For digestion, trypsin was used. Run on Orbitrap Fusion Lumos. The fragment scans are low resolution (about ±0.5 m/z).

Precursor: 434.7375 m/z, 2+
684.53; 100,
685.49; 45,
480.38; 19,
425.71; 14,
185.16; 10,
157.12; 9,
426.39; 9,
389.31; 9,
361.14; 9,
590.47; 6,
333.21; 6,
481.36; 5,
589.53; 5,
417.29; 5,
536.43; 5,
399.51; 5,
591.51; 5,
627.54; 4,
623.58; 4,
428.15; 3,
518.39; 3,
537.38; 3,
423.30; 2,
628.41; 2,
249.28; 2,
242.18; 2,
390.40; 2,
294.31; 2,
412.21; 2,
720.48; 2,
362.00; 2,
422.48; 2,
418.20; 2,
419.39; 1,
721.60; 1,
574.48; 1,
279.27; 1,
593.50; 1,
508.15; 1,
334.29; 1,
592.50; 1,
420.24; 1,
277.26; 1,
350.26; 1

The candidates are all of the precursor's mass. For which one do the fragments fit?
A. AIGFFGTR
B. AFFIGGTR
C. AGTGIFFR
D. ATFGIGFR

A (AIGFFGTR). Matched b and y ions per candidate: 10 for A, 5 for B, 1 for C and 1 for D.

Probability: 0.99
Fragment assignments:
333.21	y(3)
480.38	y(4)
627.54	y(5)
684.53	y(6)
399.51	y(7)++
185.16	b(2)
242.18	b(3)
389.31	b(4)
536.43	b(5)
518.39	b(5)-H2O
157.12	a(2) or y(1)-H2O
425.71	parent-H2O++
390.40	b(4) iso1
481.36	y(4) iso1
685.49	y(6) iso1